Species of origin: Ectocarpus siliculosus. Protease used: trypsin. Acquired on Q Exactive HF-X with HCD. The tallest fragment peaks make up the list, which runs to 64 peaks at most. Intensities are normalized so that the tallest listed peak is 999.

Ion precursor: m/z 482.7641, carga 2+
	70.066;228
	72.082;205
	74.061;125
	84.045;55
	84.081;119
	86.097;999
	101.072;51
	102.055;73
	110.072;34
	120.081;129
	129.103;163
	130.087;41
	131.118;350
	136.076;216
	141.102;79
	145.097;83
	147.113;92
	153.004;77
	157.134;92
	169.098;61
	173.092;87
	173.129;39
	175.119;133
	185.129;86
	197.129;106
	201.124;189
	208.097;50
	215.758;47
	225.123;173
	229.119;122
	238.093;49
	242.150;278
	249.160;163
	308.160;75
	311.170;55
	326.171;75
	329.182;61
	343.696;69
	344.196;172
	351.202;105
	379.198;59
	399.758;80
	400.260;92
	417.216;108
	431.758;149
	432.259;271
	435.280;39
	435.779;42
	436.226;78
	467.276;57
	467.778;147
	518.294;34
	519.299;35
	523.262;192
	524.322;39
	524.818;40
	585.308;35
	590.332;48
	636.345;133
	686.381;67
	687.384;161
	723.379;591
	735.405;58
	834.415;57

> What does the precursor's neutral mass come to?
963.514 Da, the result of (m/z minus 1.00728) times 2.

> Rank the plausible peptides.
LQSLSGGFR - 0.99

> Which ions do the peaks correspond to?
ion	m/z
y1+	175.119
y4+	436.226
y5+	523.262
y6+	636.345
y7+	723.379
b2+	242.150
b3+	329.182
y8-NH3+	834.415
y8-H2O++	417.216
b2-NH3+	225.123
b3-H2O+	311.170
Q-NH3 immonium	84.045
L/I immonium	86.097
Q immonium	101.072
F immonium	120.081